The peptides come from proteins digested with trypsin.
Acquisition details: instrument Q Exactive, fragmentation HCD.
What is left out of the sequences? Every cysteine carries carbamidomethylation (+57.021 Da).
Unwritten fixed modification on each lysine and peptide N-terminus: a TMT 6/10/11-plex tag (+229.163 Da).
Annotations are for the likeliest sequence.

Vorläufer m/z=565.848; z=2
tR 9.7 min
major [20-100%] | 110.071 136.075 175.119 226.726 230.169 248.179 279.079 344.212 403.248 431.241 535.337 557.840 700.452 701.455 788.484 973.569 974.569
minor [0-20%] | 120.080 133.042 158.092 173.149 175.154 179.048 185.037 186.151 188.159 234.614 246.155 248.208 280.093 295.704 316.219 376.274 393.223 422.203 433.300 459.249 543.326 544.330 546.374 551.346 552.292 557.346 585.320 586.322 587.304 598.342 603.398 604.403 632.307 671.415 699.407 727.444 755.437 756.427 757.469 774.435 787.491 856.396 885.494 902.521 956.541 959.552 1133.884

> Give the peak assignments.
intact tag (230.17) | a1 (316.22) | b1 (344.21) | y1 (376.27) | a2 (403.25) | b2 (431.24) | y2 (433.30) | y3 (546.37) | precursor-NH3(2+) (557.35) | b4 (585.32) | y4 (603.40) | y5 (700.45) | b6 (755.44) | y6 (787.49)

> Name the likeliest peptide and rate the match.
NSPGLGK - near certain, 99%

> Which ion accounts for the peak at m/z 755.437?
m/z 755.437 is identified as b6, representing the first 6 residues (NSPGLG), charge 1+.

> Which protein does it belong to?
Patellin-3 (PATL3, Q56Z59), residues 285 to 291 (shared; other genes: 2).

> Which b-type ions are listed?
b1, b2, b4 and b6.

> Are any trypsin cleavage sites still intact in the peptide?
No.